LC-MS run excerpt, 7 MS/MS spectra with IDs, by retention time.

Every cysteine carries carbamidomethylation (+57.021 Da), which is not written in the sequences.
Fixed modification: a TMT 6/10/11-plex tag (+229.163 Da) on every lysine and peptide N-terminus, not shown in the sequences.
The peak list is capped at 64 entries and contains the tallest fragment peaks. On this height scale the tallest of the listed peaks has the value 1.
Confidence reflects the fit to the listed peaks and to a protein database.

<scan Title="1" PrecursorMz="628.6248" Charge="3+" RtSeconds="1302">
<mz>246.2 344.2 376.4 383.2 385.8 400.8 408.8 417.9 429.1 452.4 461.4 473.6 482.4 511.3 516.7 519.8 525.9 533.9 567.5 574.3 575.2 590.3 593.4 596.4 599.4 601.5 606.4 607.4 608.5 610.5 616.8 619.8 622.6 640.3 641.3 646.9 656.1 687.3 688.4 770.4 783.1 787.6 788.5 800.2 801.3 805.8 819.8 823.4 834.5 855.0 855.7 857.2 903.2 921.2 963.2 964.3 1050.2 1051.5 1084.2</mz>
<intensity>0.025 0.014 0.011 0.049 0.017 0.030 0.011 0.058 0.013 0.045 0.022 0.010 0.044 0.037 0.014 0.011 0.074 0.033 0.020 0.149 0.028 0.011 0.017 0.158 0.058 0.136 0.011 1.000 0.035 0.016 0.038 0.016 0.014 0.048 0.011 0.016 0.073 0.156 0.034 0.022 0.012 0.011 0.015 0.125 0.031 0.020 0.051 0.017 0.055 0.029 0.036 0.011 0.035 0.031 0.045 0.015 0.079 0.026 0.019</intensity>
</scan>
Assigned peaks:
y2: 246.2
y3: 383.2
y4: 511.3
y5: 640.3
y6: 800.2
y6(2+): 400.8
y7: 963.2
y7(2+): 482.4
y8: 1050.2
y8(2+): 525.9
y9(2+): 599.4
y10(2+): 656.1
b4: 574.3
b6: 834.5
b7(2+): 461.4
b12(2+): 819.8
b8-H2O(2+): 533.9
b5 or b10(2+): 687.3
b4+i: 575.2
y5+i: 641.3
y6+i: 801.3
y7+i: 964.3
Peptide call: AASDLM(ox)SYCEQHAR
Match probability: 99%
Lower-ranked matches: none found

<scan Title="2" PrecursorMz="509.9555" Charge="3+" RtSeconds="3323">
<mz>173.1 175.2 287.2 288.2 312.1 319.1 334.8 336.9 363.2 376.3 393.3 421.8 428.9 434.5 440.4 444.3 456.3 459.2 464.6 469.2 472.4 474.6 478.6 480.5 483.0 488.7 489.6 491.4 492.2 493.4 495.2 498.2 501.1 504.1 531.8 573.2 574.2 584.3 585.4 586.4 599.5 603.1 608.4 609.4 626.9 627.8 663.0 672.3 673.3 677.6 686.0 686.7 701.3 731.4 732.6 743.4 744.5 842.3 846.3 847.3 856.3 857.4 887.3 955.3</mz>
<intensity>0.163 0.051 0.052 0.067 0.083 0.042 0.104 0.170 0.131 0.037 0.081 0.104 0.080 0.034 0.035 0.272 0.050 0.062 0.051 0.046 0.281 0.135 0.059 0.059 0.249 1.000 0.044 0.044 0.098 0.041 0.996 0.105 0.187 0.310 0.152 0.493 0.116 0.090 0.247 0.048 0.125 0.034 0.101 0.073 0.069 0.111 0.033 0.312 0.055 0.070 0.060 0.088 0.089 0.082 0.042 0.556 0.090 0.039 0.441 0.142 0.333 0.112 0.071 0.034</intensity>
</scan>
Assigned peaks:
y2: 312.1
y3: 459.2
y4: 573.2
y4(2+): 287.2
y5: 672.3
y5(2+): 336.9
y6(2+): 393.3
y7: 842.3
y7(2+): 421.8
y8(2+): 472.4
b2: 456.3
b3: 585.4
b5: 743.4
b6(2+): 428.9
y10-H2O(2+): 584.3
b5-H2O(2+): 363.2
b7-H2O(2+): 469.2
p-H2O(3+): 504.1
y4+i: 574.2
b3+i: 586.4
y5+i: 673.3
b5+i: 744.5
Peptide call: LLETGLVNM(ox)HR
Match probability: 99%
Lower-ranked matches: none found

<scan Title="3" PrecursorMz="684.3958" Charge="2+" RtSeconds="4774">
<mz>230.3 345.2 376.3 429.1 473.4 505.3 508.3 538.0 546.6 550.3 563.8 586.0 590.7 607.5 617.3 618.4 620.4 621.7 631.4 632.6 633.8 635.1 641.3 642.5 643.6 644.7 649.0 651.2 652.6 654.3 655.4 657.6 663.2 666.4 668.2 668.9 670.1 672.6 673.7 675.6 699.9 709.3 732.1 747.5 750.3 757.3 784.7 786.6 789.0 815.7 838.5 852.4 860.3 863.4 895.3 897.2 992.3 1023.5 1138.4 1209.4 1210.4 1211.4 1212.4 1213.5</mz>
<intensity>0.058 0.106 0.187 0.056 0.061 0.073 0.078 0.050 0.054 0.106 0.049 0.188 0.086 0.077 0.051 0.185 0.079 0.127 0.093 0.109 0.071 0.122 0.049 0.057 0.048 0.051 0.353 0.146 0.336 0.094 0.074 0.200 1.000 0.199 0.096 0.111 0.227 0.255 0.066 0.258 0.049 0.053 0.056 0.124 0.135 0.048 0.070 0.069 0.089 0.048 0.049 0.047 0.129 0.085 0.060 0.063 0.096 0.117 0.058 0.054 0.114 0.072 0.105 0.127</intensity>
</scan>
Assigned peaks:
y1: 376.3
y2: 505.3
y3: 618.4
y4: 747.5
y5: 860.3
y6: 1023.5
b1: 345.2
b2: 508.3
b4: 750.3
b5: 863.4
p-H2O(2+): 675.6
Peptide call: DYLELEK
Match probability: 99%
Lower-ranked matches: none found

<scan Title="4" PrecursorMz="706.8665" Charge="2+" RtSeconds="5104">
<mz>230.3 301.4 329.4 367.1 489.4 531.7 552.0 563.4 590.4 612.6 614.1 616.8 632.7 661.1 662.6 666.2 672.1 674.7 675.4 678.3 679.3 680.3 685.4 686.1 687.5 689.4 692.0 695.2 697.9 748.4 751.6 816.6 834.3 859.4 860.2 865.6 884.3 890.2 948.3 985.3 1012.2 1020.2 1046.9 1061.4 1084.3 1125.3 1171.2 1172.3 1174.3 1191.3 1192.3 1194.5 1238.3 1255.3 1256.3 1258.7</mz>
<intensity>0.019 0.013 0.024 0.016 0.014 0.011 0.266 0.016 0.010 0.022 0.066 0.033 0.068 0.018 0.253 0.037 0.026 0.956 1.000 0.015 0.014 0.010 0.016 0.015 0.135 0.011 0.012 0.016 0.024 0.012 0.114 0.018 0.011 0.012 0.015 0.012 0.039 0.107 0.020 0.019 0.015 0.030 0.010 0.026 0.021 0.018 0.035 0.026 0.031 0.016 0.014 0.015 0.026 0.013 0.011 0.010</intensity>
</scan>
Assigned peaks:
y5: 662.6
b1: 329.4
b4: 751.6
p-H2O(2+): 697.9
Peptide call: VCM(ox)DFNIIR
Match probability: 90%
Lower-ranked matches: none found

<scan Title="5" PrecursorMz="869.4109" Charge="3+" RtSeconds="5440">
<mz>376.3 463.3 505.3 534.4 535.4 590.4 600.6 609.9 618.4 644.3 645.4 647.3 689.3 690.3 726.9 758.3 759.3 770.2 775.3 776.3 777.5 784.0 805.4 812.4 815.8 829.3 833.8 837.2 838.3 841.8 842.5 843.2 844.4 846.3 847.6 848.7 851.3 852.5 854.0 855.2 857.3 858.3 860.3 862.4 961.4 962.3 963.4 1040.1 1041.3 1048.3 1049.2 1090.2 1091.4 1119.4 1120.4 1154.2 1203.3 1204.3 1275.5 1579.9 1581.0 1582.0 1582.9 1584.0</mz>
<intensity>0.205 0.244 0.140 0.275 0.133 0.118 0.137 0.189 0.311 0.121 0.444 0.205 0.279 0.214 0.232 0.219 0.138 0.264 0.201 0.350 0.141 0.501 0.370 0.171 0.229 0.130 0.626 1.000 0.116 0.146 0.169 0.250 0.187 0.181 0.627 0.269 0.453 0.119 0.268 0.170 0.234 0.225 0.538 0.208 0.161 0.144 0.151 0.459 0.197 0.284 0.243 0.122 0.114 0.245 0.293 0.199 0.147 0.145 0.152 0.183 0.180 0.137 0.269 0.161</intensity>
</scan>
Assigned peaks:
y6: 812.4
y8: 1040.1
b9(2+): 609.9
b10(2+): 645.4
b11(2+): 726.9
b12(2+): 784.0
y4-NH3: 534.4
y8+i: 1041.3
Peptide call: THLYVCGTGAYNPMCTYVNR
Match probability: 90%
Lower-ranked matches: none found

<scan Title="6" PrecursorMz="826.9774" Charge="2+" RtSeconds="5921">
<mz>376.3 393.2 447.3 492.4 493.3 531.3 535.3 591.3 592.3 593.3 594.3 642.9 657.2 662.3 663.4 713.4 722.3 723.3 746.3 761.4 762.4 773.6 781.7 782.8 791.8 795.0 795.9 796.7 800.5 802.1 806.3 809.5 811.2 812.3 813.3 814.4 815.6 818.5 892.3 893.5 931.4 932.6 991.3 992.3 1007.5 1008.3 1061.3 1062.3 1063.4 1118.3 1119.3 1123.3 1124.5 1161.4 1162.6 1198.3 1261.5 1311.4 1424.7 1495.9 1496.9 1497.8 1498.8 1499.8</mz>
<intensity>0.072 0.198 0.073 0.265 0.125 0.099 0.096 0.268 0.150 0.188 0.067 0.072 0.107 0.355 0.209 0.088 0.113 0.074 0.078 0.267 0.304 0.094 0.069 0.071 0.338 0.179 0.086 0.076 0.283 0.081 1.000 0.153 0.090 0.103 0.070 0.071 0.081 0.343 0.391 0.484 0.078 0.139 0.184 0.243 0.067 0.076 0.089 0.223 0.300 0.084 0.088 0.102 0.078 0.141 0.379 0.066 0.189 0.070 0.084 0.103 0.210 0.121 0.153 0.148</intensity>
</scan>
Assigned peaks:
y1: 376.3
y3: 593.3
y4: 722.3
y6: 892.3
y7: 991.3
y8: 1062.3
y9: 1161.4
b1: 393.2
b2: 492.4
b3: 591.3
b4: 662.3
b5: 761.4
b7: 931.4
b6-H2O: 800.5
y3+i: 594.3
Peptide call: YVVAVGLECGK
Match probability: 99%
Lower-ranked matches: none found

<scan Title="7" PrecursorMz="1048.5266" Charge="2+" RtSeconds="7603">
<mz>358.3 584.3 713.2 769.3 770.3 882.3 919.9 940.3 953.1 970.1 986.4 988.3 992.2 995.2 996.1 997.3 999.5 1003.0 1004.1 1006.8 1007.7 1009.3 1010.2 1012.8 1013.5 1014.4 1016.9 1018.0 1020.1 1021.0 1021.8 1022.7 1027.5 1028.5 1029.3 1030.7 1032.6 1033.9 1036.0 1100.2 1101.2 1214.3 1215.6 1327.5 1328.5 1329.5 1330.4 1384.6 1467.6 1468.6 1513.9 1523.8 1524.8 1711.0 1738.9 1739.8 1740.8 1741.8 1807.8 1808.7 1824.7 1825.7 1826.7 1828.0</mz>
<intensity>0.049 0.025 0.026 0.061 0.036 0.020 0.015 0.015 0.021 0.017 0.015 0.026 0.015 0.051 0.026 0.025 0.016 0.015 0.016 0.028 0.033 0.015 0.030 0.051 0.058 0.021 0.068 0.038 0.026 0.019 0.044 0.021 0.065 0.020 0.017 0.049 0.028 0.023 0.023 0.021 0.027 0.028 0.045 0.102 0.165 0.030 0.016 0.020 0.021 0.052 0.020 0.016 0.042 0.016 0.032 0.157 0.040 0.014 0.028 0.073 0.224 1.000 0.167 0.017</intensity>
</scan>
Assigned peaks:
y6: 769.3
b1: 358.3
b3: 584.3
b4: 713.2
b8: 1214.3
b9: 1327.5
b13: 1824.7
b13-NH3: 1807.8
y6+i: 770.3
Peptide call: QPEECNLNLPVWDPR
Match probability: 90%
Lower-ranked matches: none found

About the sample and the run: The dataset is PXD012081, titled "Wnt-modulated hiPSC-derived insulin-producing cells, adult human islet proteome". Biological source: Homo sapiens. Recorded for this sample: run type: fraction series; material: hiPSC-derived pancreatic endocrine cells and adult pancreatic islets (mixed in TMT pool); extract: basic pH reversed-phase peptide fraction. For digestion, trypsin was used. Acquired on Orbitrap Fusion with CID. Expect fragment mass errors of up to 0.5 m/z.